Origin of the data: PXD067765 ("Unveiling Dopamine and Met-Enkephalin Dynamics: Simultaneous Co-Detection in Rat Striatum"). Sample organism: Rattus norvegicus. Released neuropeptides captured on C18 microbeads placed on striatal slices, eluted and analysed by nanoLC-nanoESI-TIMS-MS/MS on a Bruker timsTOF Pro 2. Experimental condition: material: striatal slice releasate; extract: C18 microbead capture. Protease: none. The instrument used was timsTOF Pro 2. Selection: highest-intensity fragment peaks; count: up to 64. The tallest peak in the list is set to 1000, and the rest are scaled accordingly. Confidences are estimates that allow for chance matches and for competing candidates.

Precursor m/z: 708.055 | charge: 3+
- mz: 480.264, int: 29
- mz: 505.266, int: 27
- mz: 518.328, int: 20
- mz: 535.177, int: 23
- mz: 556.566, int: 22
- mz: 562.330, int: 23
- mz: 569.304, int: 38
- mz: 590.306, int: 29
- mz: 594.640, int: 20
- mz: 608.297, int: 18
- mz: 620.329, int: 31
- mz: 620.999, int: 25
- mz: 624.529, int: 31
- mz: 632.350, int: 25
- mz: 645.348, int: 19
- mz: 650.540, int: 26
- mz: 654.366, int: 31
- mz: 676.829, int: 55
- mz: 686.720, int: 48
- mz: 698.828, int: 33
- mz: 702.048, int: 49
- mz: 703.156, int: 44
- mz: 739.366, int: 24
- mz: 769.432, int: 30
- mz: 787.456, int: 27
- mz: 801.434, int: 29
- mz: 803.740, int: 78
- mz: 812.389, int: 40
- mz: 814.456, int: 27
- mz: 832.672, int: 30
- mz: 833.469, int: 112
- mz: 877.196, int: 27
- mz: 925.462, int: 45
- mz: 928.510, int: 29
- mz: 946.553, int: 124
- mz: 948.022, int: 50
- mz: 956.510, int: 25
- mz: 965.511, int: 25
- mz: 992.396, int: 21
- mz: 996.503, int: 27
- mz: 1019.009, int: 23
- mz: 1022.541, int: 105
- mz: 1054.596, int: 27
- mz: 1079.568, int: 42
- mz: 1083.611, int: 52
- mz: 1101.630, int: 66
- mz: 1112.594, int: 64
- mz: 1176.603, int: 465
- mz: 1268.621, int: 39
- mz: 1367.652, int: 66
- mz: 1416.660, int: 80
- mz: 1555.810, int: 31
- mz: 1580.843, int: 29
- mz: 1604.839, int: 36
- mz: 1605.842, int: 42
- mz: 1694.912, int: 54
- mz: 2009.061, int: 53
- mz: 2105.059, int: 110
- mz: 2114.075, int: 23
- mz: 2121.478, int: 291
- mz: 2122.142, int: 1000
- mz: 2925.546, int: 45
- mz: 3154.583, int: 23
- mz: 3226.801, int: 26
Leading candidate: LDTVIKYLPGPLQDM(ox)FKK, probability 50%; else LDTVLKYLPGPLQDM(ox)FKK, probability 50%
Leucine and isoleucine cannot be told apart here.
Neutral mass: 2121.143 Da
Assignments under the best match: y4 = 569.304, y6 = 812.389, y7 = 925.462, y8 = 1022.541, y9 = 1079.568, y10 = 1176.603, y11^2+ = 645.348, y13 = 1580.843, y17 = 2009.061, b7 = 833.469, b8 = 946.553, y5-CH4SO = 620.329, y10-CH4SO = 1112.594, y17-NH3^2+ = 996.503, b10-NH3 = 1083.611, precursor-CH4SO^3+ = 686.720, precursor-H2O^3+ = 702.048, precursor = 2122.142, IKYL internal = 518.328, PGPLQD internal = 608.297